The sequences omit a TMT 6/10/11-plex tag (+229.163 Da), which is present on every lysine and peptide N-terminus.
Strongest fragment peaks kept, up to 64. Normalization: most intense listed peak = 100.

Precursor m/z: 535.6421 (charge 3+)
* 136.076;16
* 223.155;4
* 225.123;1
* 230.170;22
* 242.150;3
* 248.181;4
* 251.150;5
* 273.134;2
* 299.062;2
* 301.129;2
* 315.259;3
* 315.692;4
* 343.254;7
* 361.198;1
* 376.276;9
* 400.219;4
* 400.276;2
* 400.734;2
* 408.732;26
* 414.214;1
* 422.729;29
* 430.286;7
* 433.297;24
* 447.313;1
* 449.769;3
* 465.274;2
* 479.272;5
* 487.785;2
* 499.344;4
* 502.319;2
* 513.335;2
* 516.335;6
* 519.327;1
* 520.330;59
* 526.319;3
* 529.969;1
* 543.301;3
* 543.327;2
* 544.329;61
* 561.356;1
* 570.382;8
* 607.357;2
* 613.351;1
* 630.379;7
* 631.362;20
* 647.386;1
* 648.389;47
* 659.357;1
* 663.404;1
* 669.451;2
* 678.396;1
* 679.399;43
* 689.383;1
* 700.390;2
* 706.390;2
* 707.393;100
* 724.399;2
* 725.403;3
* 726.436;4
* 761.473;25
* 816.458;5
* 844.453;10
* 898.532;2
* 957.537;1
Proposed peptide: LSNYHLQSGK (almost certain, 99%)
PTMs: only the fixed ones
Calculated mass: 1603.9088 Da
Backbone bonds with an ion: 9 of 9
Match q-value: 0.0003
From protein: Bent, isoform F (bt, D1YSG0)
Location: 4721-4730
Neutral mass: 1603.904 Da
Stretches of unproven order: none
Marked peaks: 136.076: imm Y | 223.155: int. HL-28 | 230.170: cleaved tag | 242.150: int. LQ | 251.150: int. HL | 273.134: int. YH-28 | 301.129: int. YH | 315.259: a1 | 315.692: y4-18(2+) | 343.254: b1 | 376.276: y1 | 414.214: b5-17(2+) | 422.729: b5(2+) | 430.286: b2 | 433.297: y2 | 449.769: y6(2+) | 479.272: b6(2+) | 502.319: y3-18 | 516.335: a3 | 520.330: y3 | 526.319: b3-18 | 529.969: precursor-17(3+) | 543.301: b7(2+) | 544.329: b3 | 630.379: y4-18 | 631.362: y4-17 | 648.389: y4 | 679.399: a4 | 689.383: b4-18 | 707.393: b4 | 761.473: y5 | 816.458: a5 | 844.453: b5 | 898.532: y6 | 957.537: b6

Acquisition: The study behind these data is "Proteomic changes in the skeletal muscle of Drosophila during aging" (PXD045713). Derived from Drosophila melanogaster. The sample: run type: fraction series; strain: w1118; material: thorax (skeletal muscle), male; mixed conditions: age 1 week and 8 weeks; fraction: 3. The proteins underwent trypsin digestion. Acquired on Orbitrap Fusion with HCD.